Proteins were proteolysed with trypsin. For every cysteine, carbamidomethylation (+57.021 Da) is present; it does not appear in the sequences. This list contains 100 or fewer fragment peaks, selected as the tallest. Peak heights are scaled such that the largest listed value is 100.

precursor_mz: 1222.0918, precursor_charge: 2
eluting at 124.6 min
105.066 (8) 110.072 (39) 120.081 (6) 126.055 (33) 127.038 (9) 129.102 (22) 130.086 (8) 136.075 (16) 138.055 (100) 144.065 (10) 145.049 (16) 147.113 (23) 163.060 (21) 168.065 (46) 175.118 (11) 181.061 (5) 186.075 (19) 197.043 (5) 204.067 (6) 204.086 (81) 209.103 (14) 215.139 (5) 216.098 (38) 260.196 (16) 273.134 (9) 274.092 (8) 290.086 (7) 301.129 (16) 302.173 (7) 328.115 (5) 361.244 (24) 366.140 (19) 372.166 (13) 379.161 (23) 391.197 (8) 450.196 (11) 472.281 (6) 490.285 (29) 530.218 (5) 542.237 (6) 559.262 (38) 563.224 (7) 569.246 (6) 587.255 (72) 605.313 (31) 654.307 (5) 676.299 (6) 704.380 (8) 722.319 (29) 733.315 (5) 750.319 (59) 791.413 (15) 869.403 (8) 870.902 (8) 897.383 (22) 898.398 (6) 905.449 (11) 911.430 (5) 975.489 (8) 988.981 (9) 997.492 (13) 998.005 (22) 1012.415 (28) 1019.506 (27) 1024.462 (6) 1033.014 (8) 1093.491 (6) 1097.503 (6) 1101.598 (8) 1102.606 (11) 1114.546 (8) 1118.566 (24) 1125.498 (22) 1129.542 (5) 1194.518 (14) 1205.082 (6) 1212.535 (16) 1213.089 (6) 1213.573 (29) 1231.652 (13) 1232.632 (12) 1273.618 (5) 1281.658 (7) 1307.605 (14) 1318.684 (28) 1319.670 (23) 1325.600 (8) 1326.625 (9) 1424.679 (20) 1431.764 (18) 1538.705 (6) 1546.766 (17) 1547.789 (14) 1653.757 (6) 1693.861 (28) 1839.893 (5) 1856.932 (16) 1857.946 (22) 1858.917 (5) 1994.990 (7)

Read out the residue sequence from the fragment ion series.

The precursor at m/z 1222.0918, charge 2+, has a neutral mass of 2442.169 Da.

Starting from water plus a proton (19.018), the y series reads from the C-terminus:
y1 147.113: +128.095 = K
y2 260.196: +113.083 = L/I
y3 361.244: +101.048 = T
y4 490.285: +129.041 = E
y5 605.313: +115.028 = D
y6 704.380: +99.067 = V
y7 791.413: +87.033 = S
y8 905.449: +114.036 = N
y9 1019.506: +114.057 = N
y10 1118.566: +99.060 = V
y11 1231.652: +113.086 = L/I
y12 1318.684: +87.032 = S
y13 1431.764: +113.080 = L/I
y15 1693.861: +262.097 = a gap that fits D + F, or M + M (order open)
y16 1856.932: +163.071 = Y
Remaining mass between the last y ion and MH+: 586.24 = a gap of unknown composition

b ladder (N-terminus first), start = proton (1.007):
b2 216.098: +215.091 = a gap that fits N + T, or Q + S (order open)
b3 379.161: +163.063 = Y
b4 450.196: +71.035 = A
b5 587.255: +137.059 = H
b6 750.319: +163.064 = Y
b7 897.383: +147.064 = F
b8 1012.415: +115.032 = D
b9 1125.498: +113.083 = L/I
b10 1212.535: +87.037 = S
b11 1325.600: +113.065 = L/I
b12 1424.679: +99.079 = V

Together the steps give [215.091]YAHYFDLSLVNNSVDETLK, with each open stretch written as its mass. Any L could be I.

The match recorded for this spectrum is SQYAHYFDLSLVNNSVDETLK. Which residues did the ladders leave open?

SQ weighs 215.091, for the gap of 215.091.
Calculated mass 2442.170 Da; observed 2442.169 Da.

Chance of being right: 99%
Interpreted peaks: 587.255 -> b5 | 750.319 -> b6 | 110.072 -> imm H | 216.098 -> b2 | 559.262 -> a5 | 605.313 -> y5 | 722.319 -> a6 | 490.285 -> y4 | 1213.573 -> prec-NH3²⁺ | 1012.415 -> b8 | 1693.861 -> y15 | 1318.684 -> y12 | 1019.506 -> y9 | 361.244 -> y3 | 1118.566 -> y10 | 147.113 -> y1 | 379.161 -> b3 | 1125.498 -> b9 | 897.383 -> b7 | 1857.946 -> y16 M+1 | 129.102 -> y1-H2O | 1424.679 -> b12 | 1431.764 -> y13 | 1212.535 -> b10 | 260.196 -> y2 | 1856.932 -> y16 | 136.075 -> imm Y | 301.129 -> internal-HY | 791.413 -> y7 | 1194.518 -> b10-H2O | 1307.605 -> b11-H2O | 209.103 -> internal-AH | 372.166 -> internal-YAH | 1231.652 -> y11 | 997.492 -> y17²⁺ | 450.196 -> b4 | 905.449 -> y8 | 273.134 -> internal-HY-CO | 988.981 -> y17-NH3²⁺ | 704.380 -> y6 | 1325.600 -> b11 | 130.086 -> y1-NH3 | 1033.014 -> y18²⁺ | 1114.546 -> y19²⁺ | 563.224 -> internal-HYFD | 120.081 -> imm F | 1213.089 -> prec-H2O²⁺ | 472.281 -> y4-H2O | 569.246 -> b5-H2O | 1097.503 -> a9 | 1839.893 -> y16-NH3 | 215.139 -> internal-TL | 911.430 -> b16-NH3²⁺ | 654.307 -> b11-H2O²⁺